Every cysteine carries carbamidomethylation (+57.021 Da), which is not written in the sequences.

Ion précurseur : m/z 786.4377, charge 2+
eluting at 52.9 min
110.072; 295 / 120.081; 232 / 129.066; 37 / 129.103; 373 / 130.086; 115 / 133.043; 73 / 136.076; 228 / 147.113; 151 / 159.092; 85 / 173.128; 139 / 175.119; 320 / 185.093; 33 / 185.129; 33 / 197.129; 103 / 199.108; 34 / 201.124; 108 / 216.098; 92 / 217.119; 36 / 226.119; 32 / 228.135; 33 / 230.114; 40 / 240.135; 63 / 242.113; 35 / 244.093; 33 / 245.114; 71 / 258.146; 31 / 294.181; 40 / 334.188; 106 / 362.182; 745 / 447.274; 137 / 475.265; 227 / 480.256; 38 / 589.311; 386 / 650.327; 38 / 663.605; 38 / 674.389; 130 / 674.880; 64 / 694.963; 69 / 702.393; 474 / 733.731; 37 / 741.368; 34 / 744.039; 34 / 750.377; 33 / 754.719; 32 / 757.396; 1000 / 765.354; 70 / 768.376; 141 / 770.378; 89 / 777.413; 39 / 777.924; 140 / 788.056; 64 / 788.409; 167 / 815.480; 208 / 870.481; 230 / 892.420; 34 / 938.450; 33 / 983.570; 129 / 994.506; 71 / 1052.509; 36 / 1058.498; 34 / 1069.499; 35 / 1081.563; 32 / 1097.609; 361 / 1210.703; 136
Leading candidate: SPRPFATLLEERR
Est. probability: 90%
Chemical formula: C69H114N22O20 | Calculated monoisotopic mass: 1570.8580 Da | Error: +1.8 ppm | Intensity explained: 37% | From protein: Uncharacterized protein (2410022M11Rik, Q9CRH7) | Neutral mass: 1570.861 Da | Order not fixed by the main ion series: S1-P2, R3-T7, E10-R12
Matched peaks:
y(1) +R 175.119
y(4) +EER 589.311
y(5) +L 702.393
y(6) +L 815.480
b(2) +SP 185.093
b(7) 757.396
b(8) +L 870.481
b(9) +L 983.570
parent-NH3++ 777.924
F immonium 120.081

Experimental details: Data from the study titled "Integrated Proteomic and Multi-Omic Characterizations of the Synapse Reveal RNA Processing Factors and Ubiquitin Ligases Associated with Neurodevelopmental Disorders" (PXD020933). Organisms in this study: Homo sapiens and Mus musculus. Sample details: strain: hiPSC-derived induced neurons; material: induced neurons; time: 3 weeks; extract: postsynaptic density fraction. The peptides come from proteins digested with trypsin. The spectra come from Q Exactive, and fragmentation was by HCD.